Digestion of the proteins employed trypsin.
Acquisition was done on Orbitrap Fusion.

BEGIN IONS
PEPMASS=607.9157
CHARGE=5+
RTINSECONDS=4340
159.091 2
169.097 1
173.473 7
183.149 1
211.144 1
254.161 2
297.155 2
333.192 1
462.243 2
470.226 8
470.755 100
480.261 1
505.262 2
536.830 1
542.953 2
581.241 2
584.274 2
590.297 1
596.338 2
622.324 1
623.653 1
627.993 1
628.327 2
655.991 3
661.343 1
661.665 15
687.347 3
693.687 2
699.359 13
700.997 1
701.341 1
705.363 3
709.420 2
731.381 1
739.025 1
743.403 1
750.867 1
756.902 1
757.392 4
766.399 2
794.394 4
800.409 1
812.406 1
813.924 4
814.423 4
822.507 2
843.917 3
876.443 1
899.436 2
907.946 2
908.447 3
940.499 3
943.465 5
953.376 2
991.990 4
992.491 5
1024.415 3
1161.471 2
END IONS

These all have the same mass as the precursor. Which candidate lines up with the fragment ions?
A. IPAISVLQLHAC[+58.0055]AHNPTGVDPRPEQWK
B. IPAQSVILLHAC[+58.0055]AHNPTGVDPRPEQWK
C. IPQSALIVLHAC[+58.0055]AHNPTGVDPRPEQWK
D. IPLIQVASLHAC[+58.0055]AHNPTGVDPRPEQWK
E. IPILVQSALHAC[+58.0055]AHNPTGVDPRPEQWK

B; IPAQSVILLHAC[+58.0055]AHNPTGVDPRPEQWK.

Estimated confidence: 99%
Ions assigned:
333.19  y2
590.30  y4
687.35  y5
940.50  y7
470.76  y7++
705.36  y12++
701.00  y18+++
211.14  b2
596.34  b6
709.42  b7
822.51  b8
536.83  b10++
756.90  b14++
813.92  b15++
542.95  b15+++
627.99  b18+++
699.36  b20+++
462.24  y7-NH3++
183.15  a2
169.10  PA internal
254.16  PR internal
297.16  PAQ internal
470.23  PTGVD internal
794.39  PRPEQW internal
159.09  imm W
628.33  b18+++ 13C
814.42  b15++ 13C